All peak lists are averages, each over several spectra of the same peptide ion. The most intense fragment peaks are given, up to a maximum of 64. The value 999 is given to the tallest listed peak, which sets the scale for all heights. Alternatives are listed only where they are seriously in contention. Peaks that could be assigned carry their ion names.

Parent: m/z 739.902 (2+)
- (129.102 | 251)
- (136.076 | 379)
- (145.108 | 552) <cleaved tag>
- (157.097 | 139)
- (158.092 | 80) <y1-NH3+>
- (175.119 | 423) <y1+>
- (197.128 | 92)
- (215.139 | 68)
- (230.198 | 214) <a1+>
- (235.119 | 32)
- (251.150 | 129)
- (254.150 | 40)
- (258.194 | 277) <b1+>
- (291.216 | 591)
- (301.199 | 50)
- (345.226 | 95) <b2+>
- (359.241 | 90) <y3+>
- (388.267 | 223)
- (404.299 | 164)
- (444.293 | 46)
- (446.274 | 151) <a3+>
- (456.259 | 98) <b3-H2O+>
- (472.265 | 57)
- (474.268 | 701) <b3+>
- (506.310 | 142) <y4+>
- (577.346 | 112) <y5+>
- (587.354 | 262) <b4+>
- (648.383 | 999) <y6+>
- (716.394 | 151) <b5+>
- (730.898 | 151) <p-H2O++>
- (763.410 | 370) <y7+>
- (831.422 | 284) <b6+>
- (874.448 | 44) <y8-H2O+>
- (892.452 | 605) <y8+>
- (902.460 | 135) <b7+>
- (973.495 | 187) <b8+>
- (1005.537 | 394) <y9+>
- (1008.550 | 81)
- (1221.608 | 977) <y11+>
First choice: (+144.10)-ISEIEDAAFLAR
Confidence: very strong
Modifications: an iTRAQ 4-plex tag on the N-terminus
Calculated mass: 1477.7898 Da
Intensity explained: 76%
Residues whose order the peaks leave open: L10-A11

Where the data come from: organism=Plasmodium falciparum. MS2 fragmentation method: HCD.